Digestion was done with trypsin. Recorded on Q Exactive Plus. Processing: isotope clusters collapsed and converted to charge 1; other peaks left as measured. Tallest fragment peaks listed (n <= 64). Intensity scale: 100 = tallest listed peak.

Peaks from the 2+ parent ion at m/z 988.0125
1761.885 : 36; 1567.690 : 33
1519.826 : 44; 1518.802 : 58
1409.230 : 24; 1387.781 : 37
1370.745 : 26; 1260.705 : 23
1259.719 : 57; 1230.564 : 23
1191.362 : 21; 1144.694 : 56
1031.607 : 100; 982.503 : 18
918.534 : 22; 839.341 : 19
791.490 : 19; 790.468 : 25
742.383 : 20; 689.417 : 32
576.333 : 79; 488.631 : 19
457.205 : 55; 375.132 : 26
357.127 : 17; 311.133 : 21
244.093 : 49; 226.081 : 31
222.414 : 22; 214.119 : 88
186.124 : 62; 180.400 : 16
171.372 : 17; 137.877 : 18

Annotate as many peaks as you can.
y5 = 576.333; y6 +L = 689.417; y7 +T = 790.468; y8 +Q = 918.534; y9 +L = 1031.607; y10 +I = 1144.694; y11 +D = 1259.719; y12 +Q = 1387.781; y13 +M = 1518.802; y15 +NE = 1761.885; b2 +NV = 214.119; b4 +NE = 457.205; y12-NH3 = 1370.745; b3-NH3 = 311.133; a2 = 186.124; int(NE-H2O) = 226.081; int(NE) = 244.093; int(NEM) = 375.132

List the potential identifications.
{"NVNEMQDILQTLSTLQK": "99%"}